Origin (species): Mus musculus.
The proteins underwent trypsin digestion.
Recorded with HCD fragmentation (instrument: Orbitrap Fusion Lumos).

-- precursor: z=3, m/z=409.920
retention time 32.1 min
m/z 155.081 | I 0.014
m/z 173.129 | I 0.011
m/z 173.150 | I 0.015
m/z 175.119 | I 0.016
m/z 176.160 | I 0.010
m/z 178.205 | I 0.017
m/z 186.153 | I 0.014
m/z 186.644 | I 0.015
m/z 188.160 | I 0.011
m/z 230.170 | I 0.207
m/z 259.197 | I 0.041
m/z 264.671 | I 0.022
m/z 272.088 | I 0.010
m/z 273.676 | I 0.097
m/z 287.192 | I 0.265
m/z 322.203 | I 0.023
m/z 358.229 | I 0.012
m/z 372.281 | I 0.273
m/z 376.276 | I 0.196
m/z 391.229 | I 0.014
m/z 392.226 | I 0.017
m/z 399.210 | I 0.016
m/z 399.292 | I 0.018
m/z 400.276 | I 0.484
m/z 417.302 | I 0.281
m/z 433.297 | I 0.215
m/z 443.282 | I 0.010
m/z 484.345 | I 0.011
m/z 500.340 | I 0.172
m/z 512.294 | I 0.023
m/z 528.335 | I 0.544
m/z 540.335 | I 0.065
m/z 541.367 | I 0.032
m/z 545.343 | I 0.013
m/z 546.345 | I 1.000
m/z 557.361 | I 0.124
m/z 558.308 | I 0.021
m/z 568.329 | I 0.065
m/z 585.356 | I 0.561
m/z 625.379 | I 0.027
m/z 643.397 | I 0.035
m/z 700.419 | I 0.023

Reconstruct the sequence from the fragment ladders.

From precursor m/z 409.920 and charge 3+, the neutral mass comes to 1226.738 Da.

y ions read from the C-terminal end; the starting point is water plus a proton (19.018):
y1 376.276: +357.258 = K(+229.16)
y2 433.297: +57.021 = G
y3 546.345: +113.048 = P(+15.99)
y4 643.397: +97.052 = P
y5 700.419: +57.022 = G
From: last y ion; to: whole peptide (MH+); difference: 527.33 = an unread stretch

Beginning at a proton (1.007), read the b ions from the N-terminus:
b1 287.192: +286.185 = G with the terminal +229.16
b2 400.276: +113.084 = L/I
b3 528.335: +128.059 = Q
b4 585.356: +57.021 = G

(+229.16)-GLQGPP(+15.99)GK(+229.16), calculated mass 1226.739 Da, is the peptide that was matched. The ladders do not distinguish L from I.

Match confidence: 90%
Labelled peaks: internal-GP at 155.08; whole tag at 230.17; a1 at 259.20; y3^2 at 273.68; b1 at 287.19; y4^2 at 322.20; a2 at 372.28; y1 at 376.28; b2 at 400.28; y2 at 433.30; a3 at 500.34; b3 at 528.34; y3 at 546.35; a4 at 557.36; b4-17 at 568.33; b4 at 585.36; y4 at 643.40; y5 at 700.42